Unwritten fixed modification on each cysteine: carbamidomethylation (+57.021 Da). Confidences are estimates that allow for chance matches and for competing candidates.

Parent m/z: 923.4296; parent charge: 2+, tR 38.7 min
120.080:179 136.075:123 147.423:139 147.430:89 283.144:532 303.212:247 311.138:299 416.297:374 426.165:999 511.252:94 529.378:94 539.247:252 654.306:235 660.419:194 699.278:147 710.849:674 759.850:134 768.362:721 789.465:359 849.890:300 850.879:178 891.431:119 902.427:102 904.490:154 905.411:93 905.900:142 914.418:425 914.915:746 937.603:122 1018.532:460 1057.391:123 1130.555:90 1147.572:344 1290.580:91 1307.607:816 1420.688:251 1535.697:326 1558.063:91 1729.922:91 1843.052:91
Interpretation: FYDLCENDEMILRK
Estimated confidence: 99%
Molecular formula: C80H124N20O26S2 | Calculated monoisotopic mass: 1844.8437 Da | Precursor mass error: +0.5 ppm | Matched intensity: 86% | Backbone bonds with an ion: 12 of 13 | Neutral mass: 1844.845 Da | Residues whose order the peaks leave open: R13-K14
Fragment ions:
  303.212 y2
  416.297 y3
  529.378 y4
  660.419 y5
  789.465 y6
  904.490 y7
  1018.532 y8
  1147.572 y9
  1307.607 y10
  654.306 y10++
  1420.688 y11
  710.849 y11++
  768.362 y12++
  849.890 y13++
  311.138 b2
  426.165 b3
  539.247 b4
  699.278 b5
  1057.391 b8
  1130.555 y9-NH3
  1290.580 y10-NH3
  759.850 y12-NH3++
  283.144 a2
  511.252 a4
  914.418 parent-H2O++
  914.915 parent-NH3++
  120.080 F immonium
  136.075 Y immonium

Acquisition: How were the ions fragmented? By HCD. Sample: chemically synthesised peptides.